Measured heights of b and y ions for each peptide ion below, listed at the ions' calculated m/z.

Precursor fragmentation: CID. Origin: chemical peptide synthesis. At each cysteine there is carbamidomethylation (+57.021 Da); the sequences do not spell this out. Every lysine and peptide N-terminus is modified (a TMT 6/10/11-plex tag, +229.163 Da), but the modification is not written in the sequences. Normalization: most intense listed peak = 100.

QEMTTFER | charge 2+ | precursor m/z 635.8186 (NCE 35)
1096.518, int 100 b7
618.312, int 69 b3
487.271, int 66 b2
784.366, int 63 y6
820.407, int 47 b5
913.408, int 39 y7
358.229, int 34 b1
967.476, int 34 b6
719.360, int 29 b4
392.687, int 15 y6++
552.278, int 13 y4
653.325, int 11 y5
451.230, int 6 y3
304.162, int 3 y2
457.208, int 2 y7++

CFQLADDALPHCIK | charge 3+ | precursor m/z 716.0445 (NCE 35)
442.255, int 100 y5++
883.502, int 96 y5
649.390, int 75 y3
1263.624, int 59 b9
489.360, int 36 y2
376.276, int 34 y1
1150.540, int 34 b8
1079.503, int 33 b7
665.328, int 30 b3
534.315, int 26 y7++
393.728, int 22 y4++
684.861, int 22 y10++
778.412, int 22 b4
964.476, int 21 b6
786.449, int 20 y4
390.201, int 19 b1
591.829, int 15 y8++
829.387, int 15 b12++
996.586, int 13 y6
885.929, int 11 b13++
749.372, int 10 b11++
849.449, int 8 b5
498.797, int 6 y6++
537.269, int 5 b2
878.966, int 4 y13++
741.403, int 2 y11++
325.199, int 1 y3++

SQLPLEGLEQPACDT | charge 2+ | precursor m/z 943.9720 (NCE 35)
1324.731, int 100 b10
563.213, int 75 y5
1196.672, int 28 b9
691.272, int 24 y6
558.345, int 23 b3
1067.630, int 17 b8
1329.599, int 16 y12
897.524, int 15 b6
768.482, int 13 b5
820.314, int 12 y7
990.420, int 10 y9
1119.462, int 8 y10
445.261, int 6 b2
395.123, int 5 y3
954.546, int 3 b7
1492.821, int 3 b12
933.398, int 2 y8
1442.683, int 2 y13
317.202, int 1 b1

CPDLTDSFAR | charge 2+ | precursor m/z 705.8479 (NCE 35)
480.257, int 100 y4
931.439, int 95 b6
602.281, int 78 b3
809.415, int 73 y7
1021.495, int 63 y9
390.201, int 39 b1
696.331, int 25 y6
1236.577, int 10 b9
715.365, int 8 b4
1018.471, int 7 b7
816.412, int 6 b5
1165.540, int 6 b8
462.725, int 3 y8++
595.283, int 3 y5
924.442, int 2 y8
393.224, int 1 y3
487.254, int 1 b2

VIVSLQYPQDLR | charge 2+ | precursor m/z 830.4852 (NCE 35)
1032.629, int 100 b7
1372.767, int 85 b10
288.203, int 84 y2
628.423, int 77 b4
869.566, int 75 b6
1119.579, int 72 y9
1331.732, int 59 y11
442.323, int 57 b2
1218.648, int 56 y10
329.239, int 50 b1
541.391, int 49 b3
791.405, int 43 y6
919.463, int 27 y7
741.507, int 23 b5
1485.851, int 6 b11
1257.740, int 3 b9
403.230, int 2 y3
531.289, int 2 y4
1129.682, int 2 b8
666.370, int 1 y11++

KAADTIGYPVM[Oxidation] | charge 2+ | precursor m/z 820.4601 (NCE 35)
1278.746, int 100 b8
737.937, int 95 b10++
639.877, int 90 b8++
362.174, int 52 y3
688.403, int 29 b9++
1058.661, int 27 b6
558.345, int 26 b7++
844.529, int 25 b4
1115.682, int 13 b7
796.391, int 8 y7
525.238, int 7 y4
529.834, int 5 b6++
582.259, int 5 y5
945.577, int 5 b5
473.292, int 4 b5++
587.428, int 4 b1
729.502, int 4 b3
695.343, int 2 y6
1474.867, int 2 b10
265.122, int 1 y2
658.465, int 1 b2

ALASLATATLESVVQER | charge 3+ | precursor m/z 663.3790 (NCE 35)
531.289, int 100 y4
432.220, int 64 y3
846.432, int 53 y7
717.389, int 47 y6
630.357, int 28 y5
304.162, int 22 y2
572.361, int 15 b4
756.482, int 11 b6
928.567, int 10 b8
959.516, int 10 y8
414.291, int 8 b2
685.445, int 8 b5
1060.563, int 8 y9
1029.614, int 7 b9
857.529, int 6 b7
616.828, int 4 y11++
480.261, int 1 y8++
485.328, int 1 b3

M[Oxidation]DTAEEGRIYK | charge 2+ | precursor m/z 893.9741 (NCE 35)
648.361, int 100 y9++
865.546, int 50 y5
1295.716, int 50 y9
994.588, int 25 y6

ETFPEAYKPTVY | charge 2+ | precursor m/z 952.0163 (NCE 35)
712.895, int 100 b8++
861.479, int 98 b11++
1296.704, int 74 y9
607.329, int 42 b3
811.945, int 38 b10++
833.424, int 24 b5
1070.608, int 23 y7
359.213, int 21 b1
460.260, int 20 b2
1067.525, int 20 b7
836.508, int 19 y5
1424.783, int 17 b8
904.461, int 15 b6
999.571, int 13 y6
1544.820, int 11 y11
1443.772, int 10 y10
479.250, int 5 y4
761.421, int 5 b9++
535.808, int 4 y7++
704.382, int 4 b4
1199.651, int 3 y8
772.914, int 1 y11++

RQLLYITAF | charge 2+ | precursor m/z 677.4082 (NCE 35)
594.869, int 100 b8++
559.350, int 73 b7++
627.414, int 47 b3
508.826, int 33 b6++
452.284, int 28 b5++
1016.645, int 25 b6
903.561, int 16 b5
740.498, int 11 b4
370.753, int 6 b4++
1117.693, int 5 b7
237.123, int 4 y2
1188.730, int 3 b8
338.171, int 2 y3
386.271, int 2 b1
451.255, int 1 y4
514.330, int 1 b2
614.318, int 1 y5

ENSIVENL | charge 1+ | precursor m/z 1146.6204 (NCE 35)
674.372, int 100 y6
673.372, int 74 b4
772.440, int 66 b5
901.483, int 57 b6
560.288, int 38 b3
1015.526, int 29 b7
473.256, int 14 b2
474.256, int 12 y4
788.415, int 10 y7
359.213, int 9 b1
587.340, int 3 y5

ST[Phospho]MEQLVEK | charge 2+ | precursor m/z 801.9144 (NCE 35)
1105.612, int 100 y7
376.276, int 72 y1
758.299, int 32 b4
717.471, int 29 y4
845.529, int 27 y5
974.572, int 27 y6
505.318, int 24 y2
604.387, int 19 y3
1098.510, int 15 b7
498.216, int 14 b2
999.442, int 13 b6
886.358, int 12 b5
1227.553, int 12 b8
629.257, int 9 b3
643.817, int 6 y8++
317.202, int 4 b1
359.239, int 3 y4++
553.310, int 2 y7++
1286.626, int 1 y8

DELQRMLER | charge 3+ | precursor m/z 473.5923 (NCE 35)
622.829, int 100 b8++
345.197, int 35 b1
537.790, int 34 y8++
558.308, int 24 b7++
436.245, int 21 b5++
548.286, int 20 y4
175.119, int 19 y1
587.324, int 17 b3
417.246, int 14 y3
501.766, int 9 b6++
715.382, int 5 b4
304.162, int 4 y2
352.697, int 3 y5++
274.647, int 1 y4++